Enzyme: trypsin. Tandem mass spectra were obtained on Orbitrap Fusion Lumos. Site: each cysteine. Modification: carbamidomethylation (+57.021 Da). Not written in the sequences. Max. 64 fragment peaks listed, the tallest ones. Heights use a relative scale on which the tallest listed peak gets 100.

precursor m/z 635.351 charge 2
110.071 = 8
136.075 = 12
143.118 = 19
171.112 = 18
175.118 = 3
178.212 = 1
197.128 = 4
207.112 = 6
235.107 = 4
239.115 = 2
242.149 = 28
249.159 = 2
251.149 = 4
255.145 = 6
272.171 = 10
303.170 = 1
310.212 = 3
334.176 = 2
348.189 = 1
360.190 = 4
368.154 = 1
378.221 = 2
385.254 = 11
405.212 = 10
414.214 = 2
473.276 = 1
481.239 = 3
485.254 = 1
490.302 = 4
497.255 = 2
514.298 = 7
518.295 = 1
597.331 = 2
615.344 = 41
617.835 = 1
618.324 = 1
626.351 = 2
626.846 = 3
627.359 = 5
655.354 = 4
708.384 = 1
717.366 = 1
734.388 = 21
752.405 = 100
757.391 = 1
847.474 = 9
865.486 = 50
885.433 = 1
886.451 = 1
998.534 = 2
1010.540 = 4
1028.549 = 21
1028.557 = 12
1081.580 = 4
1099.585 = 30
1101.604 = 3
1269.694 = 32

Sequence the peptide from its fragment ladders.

The precursor has m/z 635.351 and charge 2+, which gives a neutral mass of 1268.687 Da.

y ladder as read from the C-terminus, with water plus a proton (19.018) as the base:
y1 175.118: +156.100 = R
y2 272.171: +97.053 = P
y3 385.254: +113.083 = L/I
y4 514.298: +129.044 = E
y5 615.344: +101.046 = T
y6 752.405: +137.061 = H
y7 865.486: +113.081 = L/I
y8 1028.549: +163.063 = Y
y9 1099.585: +71.036 = A
What is left from the last y ion to MH+: 170.11 = a gap that may be A + V, or G + L/I (this step gives no order)

The b series goes from the N-terminus, and its starting value is a proton (1.007):
b2 171.112: +170.105 = a gap that may be A + V, or G + L/I (this step gives no order)
b3 242.149: +71.037 = A
b4 405.212: +163.063 = Y
b5 518.295: +113.083 = L/I
b6 655.354: +137.059 = H
b 998.534: +343.180 = a gap (residues unknown)
Delta (MH+ - H2O - last b): 253.15 = a gap that may be P + R (this step gives no order)

So far the sequence reads [gap 170.105]AYLHTELPR, with masses in place of the unread parts. L stands for leucine or isoleucine, which have the same mass.

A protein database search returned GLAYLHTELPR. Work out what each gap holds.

GL accounts for the 170.105 gap (calc. 170.106).
Peptide mass: 1268.688 Da (calculated).

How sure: 0.99
Labelled peaks: y1 175.12, y2 272.17, y3 385.25, y4 514.30, y5 615.34, y6 752.41, y7 865.49, y8 1028.55, y9 1099.59, b2 171.11, b3 242.15, b4 405.21, b5 518.30, b6 655.35, b9 998.53, y2-NH3 255.15, y5-H2O 597.33, y6-H2O 734.39, y7-H2O 847.47, y8-H2O 1010.54, y9-H2O 1081.58, a2 143.12, a5 490.30, a6 627.36, precursor 1269.69, int AY-CO 207.11, int AY 235.11, int HT 239.12, int LH 251.15, int LAY 348.19, int HTE 368.15, int YLH 414.21, int LHTE 481.24, Imm-H 110.07, Imm-Y 136.08